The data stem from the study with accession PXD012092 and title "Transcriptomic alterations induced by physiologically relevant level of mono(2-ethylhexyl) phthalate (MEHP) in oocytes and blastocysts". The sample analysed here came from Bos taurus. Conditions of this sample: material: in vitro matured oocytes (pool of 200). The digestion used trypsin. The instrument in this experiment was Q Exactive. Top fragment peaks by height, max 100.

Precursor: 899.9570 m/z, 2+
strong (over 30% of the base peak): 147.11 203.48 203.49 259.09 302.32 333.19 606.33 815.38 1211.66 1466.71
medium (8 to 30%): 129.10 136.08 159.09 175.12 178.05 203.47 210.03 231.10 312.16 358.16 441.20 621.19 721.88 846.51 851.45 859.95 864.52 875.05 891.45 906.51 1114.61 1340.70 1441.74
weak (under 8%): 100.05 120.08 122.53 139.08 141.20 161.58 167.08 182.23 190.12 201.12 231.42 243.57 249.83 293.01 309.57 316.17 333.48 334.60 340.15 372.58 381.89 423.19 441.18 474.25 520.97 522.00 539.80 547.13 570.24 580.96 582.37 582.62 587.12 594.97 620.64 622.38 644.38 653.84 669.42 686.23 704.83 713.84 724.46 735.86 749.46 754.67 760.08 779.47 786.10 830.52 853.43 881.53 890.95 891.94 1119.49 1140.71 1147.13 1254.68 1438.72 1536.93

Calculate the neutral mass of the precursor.
In daltons, 1797.899, from (m/z − 1.00728) × 2.

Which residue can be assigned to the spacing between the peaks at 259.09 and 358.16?
Subtraction gives 99.07, which matches the residue mass of valine (V) (99.07).

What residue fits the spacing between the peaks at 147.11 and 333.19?
Peak-to-peak difference 186.08; matches tryptophan (W), residue mass 186.08.

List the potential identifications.
#1 EEVTEPGGAREPTLWK | 99%

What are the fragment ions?
129.10 [y1-H2O], 147.11 [y1], 159.09 [W immonium], 201.12 [internal-VT], 231.10 [a2], 259.09 [b2], 316.17 [y2-NH3], 333.19 [y2], 340.15 [b3-H2O], 358.16 [b3], 441.20 [b4-H2O], 570.24 [b5-H2O], 606.33 [y11^2+], 644.38 [y5], 890.95 [precursor-H2O^2+], 891.45 [precursor-NH3^2+], 1114.61 [y10], 1211.66 [y11], 1340.70 [y12], 1438.72 [a14], 1441.74 [y13], 1466.71 [b14]

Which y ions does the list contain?
y1, y2, y5, y10, y11, y12 and y13.

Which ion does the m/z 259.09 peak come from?
m/z 259.09, ion b2, the first 2 residues (EE), charge 1+.